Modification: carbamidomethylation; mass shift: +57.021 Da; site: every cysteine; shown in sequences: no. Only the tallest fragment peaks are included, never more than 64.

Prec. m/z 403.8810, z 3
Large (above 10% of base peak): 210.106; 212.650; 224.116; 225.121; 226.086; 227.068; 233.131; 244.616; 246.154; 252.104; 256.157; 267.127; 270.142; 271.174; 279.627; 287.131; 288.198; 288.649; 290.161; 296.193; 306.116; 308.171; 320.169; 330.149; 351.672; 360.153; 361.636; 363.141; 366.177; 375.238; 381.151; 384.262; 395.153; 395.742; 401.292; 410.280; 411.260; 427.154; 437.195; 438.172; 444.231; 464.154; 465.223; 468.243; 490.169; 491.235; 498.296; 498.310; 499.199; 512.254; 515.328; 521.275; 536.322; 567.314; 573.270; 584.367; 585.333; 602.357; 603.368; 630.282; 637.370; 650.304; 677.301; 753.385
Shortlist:
- GLHNEGSNLLR (0.99)
Mods: none
Chemical formula: C50H84N18O17
Share of listed intensity explained: 38%
Bond coverage: 5 of 10
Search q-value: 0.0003
Protein: UPF0262 protein CCNA_02430 (CCNA_02430, B8GZA6)
Residues: 121-131
Protein's organism: Caulobacter vibrioides
Observed mass: 1208.621 Da
Assigned peaks: b5-18^2 at 267.127 | y2-17 at 271.174 | y2 at 288.198 | b3-18 at 290.161 | b3 at 308.171 | int HNE-18 at 363.141 | int HNE at 381.151 | y3-17 at 384.262 | y3 at 401.292 | int HNEG at 438.172 | y4-17 at 498.310 | y4 at 515.328 | y5-17 at 585.333 | y5 at 602.357 | b7-18 at 677.301

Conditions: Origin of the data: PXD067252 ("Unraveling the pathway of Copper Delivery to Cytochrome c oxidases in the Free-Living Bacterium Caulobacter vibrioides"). The sample material stems from Caulobacter vibrioides NA1000. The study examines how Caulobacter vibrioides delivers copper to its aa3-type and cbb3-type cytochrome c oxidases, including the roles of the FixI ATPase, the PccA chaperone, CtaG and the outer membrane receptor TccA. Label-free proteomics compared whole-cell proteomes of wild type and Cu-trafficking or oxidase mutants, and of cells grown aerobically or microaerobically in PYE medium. Sample details: strain: NA1000; material: whole cells. The digest was prepared with trypsin. Which instrument? timsTOF Pro.